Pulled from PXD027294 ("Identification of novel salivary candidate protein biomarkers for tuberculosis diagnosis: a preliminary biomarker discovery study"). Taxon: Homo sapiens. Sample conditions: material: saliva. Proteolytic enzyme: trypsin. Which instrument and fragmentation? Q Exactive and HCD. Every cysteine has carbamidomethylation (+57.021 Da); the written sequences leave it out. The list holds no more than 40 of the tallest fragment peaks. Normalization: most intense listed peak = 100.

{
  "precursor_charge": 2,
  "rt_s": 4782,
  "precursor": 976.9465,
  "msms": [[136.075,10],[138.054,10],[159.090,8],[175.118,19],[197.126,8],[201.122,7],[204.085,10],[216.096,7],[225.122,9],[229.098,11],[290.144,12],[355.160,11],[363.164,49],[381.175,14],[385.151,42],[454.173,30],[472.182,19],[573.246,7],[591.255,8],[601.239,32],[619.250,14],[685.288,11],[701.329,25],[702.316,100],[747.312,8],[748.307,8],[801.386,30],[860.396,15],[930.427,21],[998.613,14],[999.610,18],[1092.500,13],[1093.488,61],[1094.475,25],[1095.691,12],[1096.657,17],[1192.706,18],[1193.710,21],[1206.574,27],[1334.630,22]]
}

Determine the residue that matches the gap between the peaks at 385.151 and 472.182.
gap=87.031; residue=serine (S); residue mass=87.032

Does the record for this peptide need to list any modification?
Yes, namely cyclisation to pyroglutamate on the N-terminus.

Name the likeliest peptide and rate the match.
[Gln->pyro-Glu]-QLCSFQIYEVPWEDR
Reliability: 99%

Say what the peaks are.
136.08 [immonium Y], 159.09 [immonium W], 175.12 [y1], 197.13 [a2], 225.12 [b2], 290.14 [y2], 363.16 [int(SFQ)], 385.15 [b3], 454.17 [b4-H2O], 472.18 [b4], 591.26 [a5], 601.24 [b5-H2O], 619.25 [b5], 685.29 [y5-NH3], 702.32 [y5], 747.31 [b6], 801.39 [y6], 860.40 [b7], 930.43 [y7], 1093.49 [y8], 1206.57 [y9], 1334.63 [y10]